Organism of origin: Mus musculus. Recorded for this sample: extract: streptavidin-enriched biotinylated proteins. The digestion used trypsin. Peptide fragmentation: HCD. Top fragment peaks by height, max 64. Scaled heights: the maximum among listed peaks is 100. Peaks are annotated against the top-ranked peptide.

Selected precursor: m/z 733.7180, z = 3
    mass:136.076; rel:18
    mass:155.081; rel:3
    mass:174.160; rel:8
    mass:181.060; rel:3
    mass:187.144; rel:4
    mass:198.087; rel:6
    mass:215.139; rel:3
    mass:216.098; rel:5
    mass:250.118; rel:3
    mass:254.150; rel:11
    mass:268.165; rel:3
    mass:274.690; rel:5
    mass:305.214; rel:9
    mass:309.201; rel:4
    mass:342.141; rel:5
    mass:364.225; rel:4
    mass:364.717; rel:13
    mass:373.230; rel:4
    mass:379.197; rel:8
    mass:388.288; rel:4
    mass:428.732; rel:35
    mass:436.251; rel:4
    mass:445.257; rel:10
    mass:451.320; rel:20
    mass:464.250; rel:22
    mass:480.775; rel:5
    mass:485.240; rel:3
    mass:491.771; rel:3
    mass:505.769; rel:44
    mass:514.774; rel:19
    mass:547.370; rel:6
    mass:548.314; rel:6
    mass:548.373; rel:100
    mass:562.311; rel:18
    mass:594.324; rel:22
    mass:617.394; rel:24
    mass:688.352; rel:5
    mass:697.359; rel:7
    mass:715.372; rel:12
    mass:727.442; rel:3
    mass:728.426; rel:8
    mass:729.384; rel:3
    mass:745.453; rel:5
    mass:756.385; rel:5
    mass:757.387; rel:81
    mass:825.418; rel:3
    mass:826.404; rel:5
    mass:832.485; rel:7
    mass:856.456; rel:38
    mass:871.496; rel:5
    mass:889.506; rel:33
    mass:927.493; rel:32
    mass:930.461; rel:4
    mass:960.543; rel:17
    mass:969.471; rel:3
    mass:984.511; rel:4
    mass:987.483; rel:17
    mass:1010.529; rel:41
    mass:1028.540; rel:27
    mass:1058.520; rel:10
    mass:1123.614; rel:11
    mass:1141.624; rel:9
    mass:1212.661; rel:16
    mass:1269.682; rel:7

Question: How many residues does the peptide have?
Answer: 15 residues in total.

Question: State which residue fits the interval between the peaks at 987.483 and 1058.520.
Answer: Peak-to-peak difference 71.037; matches alanine (A), residue mass 71.037.

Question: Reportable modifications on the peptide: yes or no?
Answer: Yes, the peptide bears a TMTpro tag on the N-terminus, phosphorylation on S13 and a TMTpro tag on K15.

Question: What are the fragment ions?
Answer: 451.320 y1, 548.373 y2, 274.690 y2²⁺, 715.372 y3, 930.461 y5, 987.483 y6, 1058.520 y7, 594.324 b3, 757.387 b4, 856.456 b5, 927.493 b6, 1028.540 b7, 1141.624 b8, 1212.661 b9, 1269.682 b10, 617.394 y3-H3PO4, 697.359 y3-H2O, 309.201 y3-H3PO4²⁺, 745.453 y4-H3PO4, 825.418 y4-H2O, 826.404 y4-NH3, 373.230 y4-H3PO4²⁺, 832.485 y5-H3PO4, 889.506 y6-H3PO4, 969.471 y6-H2O, 445.257 y6-H3PO4²⁺, 485.240 y6-H2O²⁺, 960.543 y7-H3PO4, 480.775 y7-H3PO4²⁺, 1010.529 b7-H2O, 1123.614 b8-H2O, 187.144 TL-CO internal, 198.087 SQ-H2O internal, 215.139 TL internal, 216.098 SQ internal, 136.076 imm. Y, 305.214 cleaved tag

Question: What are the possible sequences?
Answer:
1. (tmtpro)-TGMYVATLAGSQS(ph)PK(tmtpro): very strong, 99%